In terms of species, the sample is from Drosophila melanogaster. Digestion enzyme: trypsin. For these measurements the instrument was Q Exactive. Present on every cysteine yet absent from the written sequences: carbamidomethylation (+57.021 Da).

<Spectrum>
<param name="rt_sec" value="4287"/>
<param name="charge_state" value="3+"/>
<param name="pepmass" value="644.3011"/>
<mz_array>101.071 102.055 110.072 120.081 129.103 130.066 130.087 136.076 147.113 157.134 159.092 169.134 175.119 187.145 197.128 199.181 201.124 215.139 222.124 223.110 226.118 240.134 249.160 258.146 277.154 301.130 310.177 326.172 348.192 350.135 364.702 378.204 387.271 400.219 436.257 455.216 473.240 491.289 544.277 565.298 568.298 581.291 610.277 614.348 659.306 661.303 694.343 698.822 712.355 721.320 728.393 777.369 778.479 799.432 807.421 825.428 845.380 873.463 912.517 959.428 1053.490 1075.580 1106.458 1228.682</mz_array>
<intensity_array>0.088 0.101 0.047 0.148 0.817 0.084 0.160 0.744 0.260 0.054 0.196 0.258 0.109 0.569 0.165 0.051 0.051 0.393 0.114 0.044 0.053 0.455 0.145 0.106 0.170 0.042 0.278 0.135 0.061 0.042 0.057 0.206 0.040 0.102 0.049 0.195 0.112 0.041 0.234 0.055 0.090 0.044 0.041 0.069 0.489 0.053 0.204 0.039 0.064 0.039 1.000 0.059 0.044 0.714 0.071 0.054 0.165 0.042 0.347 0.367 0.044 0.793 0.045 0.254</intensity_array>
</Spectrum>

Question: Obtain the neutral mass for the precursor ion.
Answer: 1929.881 Da, where the mass equals 3 times (m/z − 1.00728).

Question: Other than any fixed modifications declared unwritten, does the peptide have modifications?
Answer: Yes. To report: oxidation on M8.

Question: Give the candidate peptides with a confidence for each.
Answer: EKPVEELM(+15.99)NWDAYYK
Estimated probability: 0.99

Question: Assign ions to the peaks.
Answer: {"129.103": "y1-H2O", "136.076": "imm. Y", "659.306": "y5", "240.134": "b2-H2O", "959.428": "y7", "310.177": "y2", "147.113": "y1", "544.277": "y4", "694.343": "b6-H2O", "159.092": "imm. W", "455.216": "int. PVEE", "845.380": "y6", "130.087": "y1-NH3", "326.172": "int. PVE", "473.240": "y3", "258.146": "b2", "102.055": "a1", "568.298": "int. PVEEL", "807.421": "b7-H2O", "712.355": "b6", "565.298": "b5-H2O", "825.428": "b7", "436.257": "b4-H2O", "1106.458": "y8", "350.135": "int. DAY", "610.277": "y9²⁺", "721.320": "b12-NH3²⁺"}